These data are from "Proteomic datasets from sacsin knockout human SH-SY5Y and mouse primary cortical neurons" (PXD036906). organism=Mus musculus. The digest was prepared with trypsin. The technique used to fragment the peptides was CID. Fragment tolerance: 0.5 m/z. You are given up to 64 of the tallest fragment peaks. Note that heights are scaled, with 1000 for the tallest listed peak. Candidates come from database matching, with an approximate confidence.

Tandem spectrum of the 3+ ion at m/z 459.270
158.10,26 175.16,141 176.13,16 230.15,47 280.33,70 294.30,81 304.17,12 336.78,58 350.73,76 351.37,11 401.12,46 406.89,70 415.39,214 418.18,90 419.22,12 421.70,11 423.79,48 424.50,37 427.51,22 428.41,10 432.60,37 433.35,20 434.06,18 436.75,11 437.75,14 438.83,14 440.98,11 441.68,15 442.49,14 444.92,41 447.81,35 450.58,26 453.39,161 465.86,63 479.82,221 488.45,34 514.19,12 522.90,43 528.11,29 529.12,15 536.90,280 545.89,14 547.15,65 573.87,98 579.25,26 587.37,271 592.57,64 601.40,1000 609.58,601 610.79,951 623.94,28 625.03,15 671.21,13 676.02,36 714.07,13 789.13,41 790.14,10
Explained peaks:
* 175.16 = y1
* 418.18 = y3
* 547.15 = y4
* 587.37 = b1
* 294.30 = b1++
* 350.73 = b2++
* 415.39 = b3++
* 479.82 = b4++
* 536.90 = b5++
* 601.40 = b6++
* 158.10 = y1-NH3
* 401.12 = y3-NH3
* 453.39 = precursor-H2O+++
* 419.22 = y3 iso1
Leading candidate: [TMT6plex]-K[TMT6plex]IEENER, 0.99
Mods: a TMT 6/10/11-plex tag on the N-terminus and a TMT 6/10/11-plex tag on K1
Molecular formula: C53[13C]8H104N14[15N]2O19
Explained intensity: 49%
Taxon: Mus musculus
Stretches of unproven order: none